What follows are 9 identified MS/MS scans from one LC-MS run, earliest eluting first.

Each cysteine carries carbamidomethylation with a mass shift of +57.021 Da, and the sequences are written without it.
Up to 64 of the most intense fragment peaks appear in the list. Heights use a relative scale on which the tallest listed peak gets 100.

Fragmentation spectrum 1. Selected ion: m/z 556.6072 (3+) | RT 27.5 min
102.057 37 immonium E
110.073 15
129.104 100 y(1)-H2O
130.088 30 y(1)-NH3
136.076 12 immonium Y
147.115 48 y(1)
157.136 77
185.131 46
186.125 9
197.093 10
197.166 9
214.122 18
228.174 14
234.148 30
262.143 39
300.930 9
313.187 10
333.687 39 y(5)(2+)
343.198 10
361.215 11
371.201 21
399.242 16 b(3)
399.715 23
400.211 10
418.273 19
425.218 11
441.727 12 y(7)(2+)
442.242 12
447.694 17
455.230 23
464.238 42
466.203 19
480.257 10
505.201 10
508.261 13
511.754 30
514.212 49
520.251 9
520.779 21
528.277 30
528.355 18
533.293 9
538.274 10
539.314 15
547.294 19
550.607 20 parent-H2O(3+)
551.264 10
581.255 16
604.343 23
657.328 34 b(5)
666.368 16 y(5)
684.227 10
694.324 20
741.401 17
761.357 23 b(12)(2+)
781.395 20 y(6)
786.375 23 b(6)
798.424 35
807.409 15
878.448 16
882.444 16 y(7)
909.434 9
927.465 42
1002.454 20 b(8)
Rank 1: RELEEETDYRAEK
P(correct): 99%
Apparently also in the isolation window: ALEGHADLASK (2+), giving b(2) 185.131, y(2) 234.148, b(4) 371.201, y(4) 418.273, b(5) 508.261, y(6) 604.343, b(7) 694.324, y(7) 741.401, y(8) 798.424, b(8) 807.409, b(9) 878.448, y(9) 927.465

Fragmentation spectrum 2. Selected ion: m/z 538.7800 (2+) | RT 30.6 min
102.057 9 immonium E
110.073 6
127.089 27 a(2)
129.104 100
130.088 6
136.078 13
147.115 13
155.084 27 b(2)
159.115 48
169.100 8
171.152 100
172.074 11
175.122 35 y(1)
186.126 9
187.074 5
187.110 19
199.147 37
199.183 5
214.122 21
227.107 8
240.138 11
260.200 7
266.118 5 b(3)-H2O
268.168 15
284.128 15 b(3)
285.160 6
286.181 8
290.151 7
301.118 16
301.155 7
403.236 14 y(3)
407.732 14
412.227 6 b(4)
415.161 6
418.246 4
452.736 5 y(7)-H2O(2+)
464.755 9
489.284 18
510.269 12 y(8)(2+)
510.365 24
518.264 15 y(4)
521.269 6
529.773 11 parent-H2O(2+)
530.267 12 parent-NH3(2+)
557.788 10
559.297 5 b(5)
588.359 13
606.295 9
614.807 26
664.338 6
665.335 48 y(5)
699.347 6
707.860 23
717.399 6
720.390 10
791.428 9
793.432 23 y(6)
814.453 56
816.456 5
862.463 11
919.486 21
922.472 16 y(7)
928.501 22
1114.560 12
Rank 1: GPEKFDVER
P(correct): 99%

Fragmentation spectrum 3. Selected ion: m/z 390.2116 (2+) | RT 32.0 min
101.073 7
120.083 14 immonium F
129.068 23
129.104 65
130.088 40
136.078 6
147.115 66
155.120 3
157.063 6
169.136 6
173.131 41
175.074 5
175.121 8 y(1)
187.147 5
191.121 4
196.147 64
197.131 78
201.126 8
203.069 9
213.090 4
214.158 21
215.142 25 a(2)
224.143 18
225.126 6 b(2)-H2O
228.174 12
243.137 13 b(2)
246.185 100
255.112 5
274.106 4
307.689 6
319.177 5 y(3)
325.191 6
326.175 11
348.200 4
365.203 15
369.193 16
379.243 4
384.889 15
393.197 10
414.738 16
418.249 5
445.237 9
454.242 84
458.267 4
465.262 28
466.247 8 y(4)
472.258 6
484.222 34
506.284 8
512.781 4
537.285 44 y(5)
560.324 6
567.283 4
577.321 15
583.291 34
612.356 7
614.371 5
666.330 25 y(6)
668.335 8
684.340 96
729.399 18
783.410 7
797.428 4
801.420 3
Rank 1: IEAFSGR
P(correct): 90%

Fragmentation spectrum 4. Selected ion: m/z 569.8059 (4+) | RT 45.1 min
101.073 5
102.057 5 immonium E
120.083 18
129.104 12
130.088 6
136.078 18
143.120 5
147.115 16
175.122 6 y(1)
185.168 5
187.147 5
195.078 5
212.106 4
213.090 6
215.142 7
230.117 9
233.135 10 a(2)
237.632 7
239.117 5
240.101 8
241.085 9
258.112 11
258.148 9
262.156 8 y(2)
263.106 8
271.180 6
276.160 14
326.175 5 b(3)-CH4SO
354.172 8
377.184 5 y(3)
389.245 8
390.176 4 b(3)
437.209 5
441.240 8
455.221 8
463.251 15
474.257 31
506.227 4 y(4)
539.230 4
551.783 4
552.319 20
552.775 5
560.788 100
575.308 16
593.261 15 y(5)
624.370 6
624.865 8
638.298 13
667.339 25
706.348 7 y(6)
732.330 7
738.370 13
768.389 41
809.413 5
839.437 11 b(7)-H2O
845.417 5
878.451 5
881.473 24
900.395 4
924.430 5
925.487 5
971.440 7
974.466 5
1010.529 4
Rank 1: M[+15.9949]IEIEKPKIETIEISEDSR
P(correct): 90%
Apparently also in the isolation window: QELTDYLEK (2+), giving y(1) 147.115, b(2) 258.112, y(2) 276.160, y(3) 389.245, y(5) 667.339, y(6) 768.389, y(7) 881.473

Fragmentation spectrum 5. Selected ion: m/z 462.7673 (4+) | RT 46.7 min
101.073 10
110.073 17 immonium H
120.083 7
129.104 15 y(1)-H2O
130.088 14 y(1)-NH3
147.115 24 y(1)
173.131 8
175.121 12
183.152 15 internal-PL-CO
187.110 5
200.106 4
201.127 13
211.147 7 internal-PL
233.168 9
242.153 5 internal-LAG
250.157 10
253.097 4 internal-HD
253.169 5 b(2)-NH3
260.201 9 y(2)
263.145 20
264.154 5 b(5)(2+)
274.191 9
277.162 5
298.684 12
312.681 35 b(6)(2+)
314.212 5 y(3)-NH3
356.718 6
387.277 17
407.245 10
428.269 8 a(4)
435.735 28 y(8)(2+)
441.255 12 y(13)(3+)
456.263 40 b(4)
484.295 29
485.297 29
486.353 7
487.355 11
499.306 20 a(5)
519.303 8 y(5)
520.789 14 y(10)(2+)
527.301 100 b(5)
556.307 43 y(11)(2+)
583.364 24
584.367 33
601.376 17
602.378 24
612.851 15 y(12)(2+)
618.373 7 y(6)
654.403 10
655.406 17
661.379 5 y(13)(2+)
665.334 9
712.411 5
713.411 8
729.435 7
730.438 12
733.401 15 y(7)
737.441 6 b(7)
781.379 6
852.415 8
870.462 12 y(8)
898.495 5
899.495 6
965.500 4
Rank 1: LRGEAPLAGIHDVGMALK
P(correct): 99%

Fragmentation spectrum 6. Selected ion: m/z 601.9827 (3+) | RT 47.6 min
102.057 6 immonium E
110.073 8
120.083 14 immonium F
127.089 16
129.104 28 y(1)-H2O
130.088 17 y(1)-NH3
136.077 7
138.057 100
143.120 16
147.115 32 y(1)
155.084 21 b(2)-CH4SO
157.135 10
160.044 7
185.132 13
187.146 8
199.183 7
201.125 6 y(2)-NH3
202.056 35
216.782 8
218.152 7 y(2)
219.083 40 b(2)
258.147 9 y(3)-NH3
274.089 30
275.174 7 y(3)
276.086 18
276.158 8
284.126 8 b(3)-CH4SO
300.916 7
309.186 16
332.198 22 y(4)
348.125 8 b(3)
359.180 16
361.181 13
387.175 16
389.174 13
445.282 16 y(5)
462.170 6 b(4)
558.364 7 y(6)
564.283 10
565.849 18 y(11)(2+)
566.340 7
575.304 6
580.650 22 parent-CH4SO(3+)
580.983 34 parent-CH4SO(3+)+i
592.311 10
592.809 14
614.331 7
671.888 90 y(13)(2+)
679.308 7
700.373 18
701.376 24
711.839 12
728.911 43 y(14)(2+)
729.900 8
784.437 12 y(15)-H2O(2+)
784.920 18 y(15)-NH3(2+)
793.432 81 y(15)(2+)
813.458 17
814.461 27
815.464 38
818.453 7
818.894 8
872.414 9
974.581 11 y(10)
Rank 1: AM[+15.9949]ENPDRPFTAIIGGAK
P(correct): 99%

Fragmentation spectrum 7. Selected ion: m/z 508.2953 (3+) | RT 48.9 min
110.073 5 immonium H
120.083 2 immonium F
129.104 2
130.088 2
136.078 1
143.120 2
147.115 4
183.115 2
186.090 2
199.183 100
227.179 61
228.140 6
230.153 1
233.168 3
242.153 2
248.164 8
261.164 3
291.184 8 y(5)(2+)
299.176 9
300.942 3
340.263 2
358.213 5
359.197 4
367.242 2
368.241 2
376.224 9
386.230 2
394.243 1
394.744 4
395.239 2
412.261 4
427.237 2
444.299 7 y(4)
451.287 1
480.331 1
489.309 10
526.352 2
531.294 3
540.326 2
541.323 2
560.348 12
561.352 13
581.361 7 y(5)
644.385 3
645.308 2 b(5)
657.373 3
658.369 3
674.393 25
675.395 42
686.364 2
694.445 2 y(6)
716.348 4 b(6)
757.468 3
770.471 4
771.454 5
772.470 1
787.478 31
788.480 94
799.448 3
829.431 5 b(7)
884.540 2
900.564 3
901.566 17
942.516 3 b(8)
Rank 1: RPFEDALIHGLVR
P(correct): 90%
Apparently also in the isolation window: LLLNALQTK (2+), giving y(1) 147.115, b(2) 227.179, y(2) 248.164, b(3) 340.263, y(3) 376.224, y(4) 489.309, y(5) 560.348, y(6) 674.393, y(7) 787.478, y(8) 900.564

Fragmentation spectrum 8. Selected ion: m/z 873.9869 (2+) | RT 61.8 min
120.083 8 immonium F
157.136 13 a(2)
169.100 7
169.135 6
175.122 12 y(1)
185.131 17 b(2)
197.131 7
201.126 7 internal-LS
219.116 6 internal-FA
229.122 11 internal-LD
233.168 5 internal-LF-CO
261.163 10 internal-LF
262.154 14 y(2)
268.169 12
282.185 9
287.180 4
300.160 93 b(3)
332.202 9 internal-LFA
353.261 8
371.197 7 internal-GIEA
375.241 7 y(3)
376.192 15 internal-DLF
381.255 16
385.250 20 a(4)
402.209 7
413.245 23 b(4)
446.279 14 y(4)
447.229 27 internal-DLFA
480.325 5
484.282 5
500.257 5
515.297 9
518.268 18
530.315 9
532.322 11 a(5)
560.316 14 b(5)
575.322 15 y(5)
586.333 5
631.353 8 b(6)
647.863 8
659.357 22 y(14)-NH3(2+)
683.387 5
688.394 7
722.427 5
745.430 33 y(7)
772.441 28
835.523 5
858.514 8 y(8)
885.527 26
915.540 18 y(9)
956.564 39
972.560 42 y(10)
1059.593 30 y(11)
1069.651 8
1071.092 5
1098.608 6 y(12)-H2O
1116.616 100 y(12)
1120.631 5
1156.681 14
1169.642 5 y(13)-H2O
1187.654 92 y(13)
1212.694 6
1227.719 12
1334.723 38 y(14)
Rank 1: ALDLFAGSGGLGIEALSR
P(correct): 99%

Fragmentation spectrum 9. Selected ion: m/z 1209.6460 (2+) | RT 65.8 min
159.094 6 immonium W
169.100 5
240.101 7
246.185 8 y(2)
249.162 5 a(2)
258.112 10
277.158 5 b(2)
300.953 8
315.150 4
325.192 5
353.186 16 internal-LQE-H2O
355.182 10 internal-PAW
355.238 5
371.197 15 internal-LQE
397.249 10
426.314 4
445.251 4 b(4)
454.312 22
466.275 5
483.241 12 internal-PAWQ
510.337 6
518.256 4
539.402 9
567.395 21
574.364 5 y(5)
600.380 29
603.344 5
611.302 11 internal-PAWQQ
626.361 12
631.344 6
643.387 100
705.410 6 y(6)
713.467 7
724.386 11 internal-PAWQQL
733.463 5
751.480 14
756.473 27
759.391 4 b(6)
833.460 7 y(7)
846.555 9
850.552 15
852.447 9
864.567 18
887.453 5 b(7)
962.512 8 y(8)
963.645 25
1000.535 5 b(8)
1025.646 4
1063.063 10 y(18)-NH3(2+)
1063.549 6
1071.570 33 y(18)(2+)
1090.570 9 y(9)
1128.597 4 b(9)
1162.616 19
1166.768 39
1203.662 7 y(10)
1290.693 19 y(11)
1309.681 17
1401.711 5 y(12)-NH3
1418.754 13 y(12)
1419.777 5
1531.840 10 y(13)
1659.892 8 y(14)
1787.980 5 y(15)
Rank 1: YLPAWQQLQSLQEQMNTIVK
P(correct): 99%

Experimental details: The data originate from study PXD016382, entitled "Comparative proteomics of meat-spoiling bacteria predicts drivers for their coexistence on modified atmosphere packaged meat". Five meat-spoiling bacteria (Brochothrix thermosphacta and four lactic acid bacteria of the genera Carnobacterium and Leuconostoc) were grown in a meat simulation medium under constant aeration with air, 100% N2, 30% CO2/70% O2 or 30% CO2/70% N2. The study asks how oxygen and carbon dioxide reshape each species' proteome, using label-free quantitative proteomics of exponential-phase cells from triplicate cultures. The sample: material: bacterial cells; medium: meat simulation medium; time: exponential growth phase. For digestion, trypsin was used. Acquisition details: instrument Q Exactive HF-X, fragmentation HCD.